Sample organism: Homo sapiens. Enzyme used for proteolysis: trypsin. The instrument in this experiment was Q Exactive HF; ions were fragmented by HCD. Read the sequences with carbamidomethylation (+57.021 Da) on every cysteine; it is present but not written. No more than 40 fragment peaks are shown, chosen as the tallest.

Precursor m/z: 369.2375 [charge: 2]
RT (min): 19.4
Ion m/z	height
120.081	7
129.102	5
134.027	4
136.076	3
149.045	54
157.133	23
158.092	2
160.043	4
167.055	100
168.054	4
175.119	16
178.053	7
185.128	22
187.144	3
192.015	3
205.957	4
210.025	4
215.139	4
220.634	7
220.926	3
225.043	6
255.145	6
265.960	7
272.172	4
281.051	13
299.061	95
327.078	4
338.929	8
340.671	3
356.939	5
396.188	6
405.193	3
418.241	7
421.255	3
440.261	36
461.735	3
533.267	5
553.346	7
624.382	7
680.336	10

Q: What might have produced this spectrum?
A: IALPAPR, probability 99%

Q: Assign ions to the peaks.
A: 157.133: a2; 158.092: y1-17; 175.119: y1; 185.128: b2; 220.634: y4^2+; 255.145: y2-17; 272.172: y2; 440.261: y4; 553.346: y5; 624.382: y6

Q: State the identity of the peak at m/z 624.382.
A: At m/z 624.382 the ion is y6, which denotes the last 6 residues (ALPAPR), charge 1+.

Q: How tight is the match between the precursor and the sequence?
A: Compared with the calculated m/z (369.2371), the error amounts to +1.2 ppm.

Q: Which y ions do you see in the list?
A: y1, y2, y4, y5 and y6.